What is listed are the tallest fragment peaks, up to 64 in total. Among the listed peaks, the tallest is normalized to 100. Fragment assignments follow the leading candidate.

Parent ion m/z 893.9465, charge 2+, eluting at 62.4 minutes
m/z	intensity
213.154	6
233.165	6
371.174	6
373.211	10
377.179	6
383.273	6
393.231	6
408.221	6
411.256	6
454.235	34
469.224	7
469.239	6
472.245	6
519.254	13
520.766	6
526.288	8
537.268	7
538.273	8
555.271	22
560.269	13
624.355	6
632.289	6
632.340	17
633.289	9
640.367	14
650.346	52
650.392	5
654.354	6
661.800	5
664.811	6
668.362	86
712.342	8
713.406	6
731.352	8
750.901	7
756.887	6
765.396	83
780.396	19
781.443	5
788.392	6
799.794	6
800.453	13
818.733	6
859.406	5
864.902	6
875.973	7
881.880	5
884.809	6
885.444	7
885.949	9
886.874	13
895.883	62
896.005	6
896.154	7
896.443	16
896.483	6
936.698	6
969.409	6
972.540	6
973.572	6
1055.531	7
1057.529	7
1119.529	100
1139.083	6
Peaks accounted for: y(3) = 469.224 | y(4) = 632.289 | y(5) = 731.352 | y(6) = 859.406 | y(8) = 1119.529 | y(8)(2+) = 560.269 | y(12)(2+) = 765.396 | b(5) = 454.235 | b(6) = 555.271 | b(7) = 668.362 | y(8)-64 = 1055.531 | y(12)-17(2+) = 756.887 | b(6)-18 = 537.268 | b(7)-18 = 650.346 | a(7) = 640.367 | precursor-17(2+) = 885.444 | precursor-17(2+) M+1 = 885.949
ID: EGAPVTIPYQVYFM[+15.9949]R, probability 99%
PTMs: oxidation on M14; Molecular formula: C83H123N19O23S; Mass error: +1.4 ppm; Share of listed intensity explained: 54%; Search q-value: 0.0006; Source protein: Unconventional myosin-VIIb (MYO7B, A0AAA9T0J5); Precursor neutral mass: 1785.878 Da

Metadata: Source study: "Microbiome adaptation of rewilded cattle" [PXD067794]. Origin (species): Bos taurus. Conditions of this sample: material: feces; setting: rewilded free-ranging herd, forest and coastal foraging; extract: microbial cell protein, in-gel tryptic digest. enzyme=trypsin. Acquired on timsTOF Pro.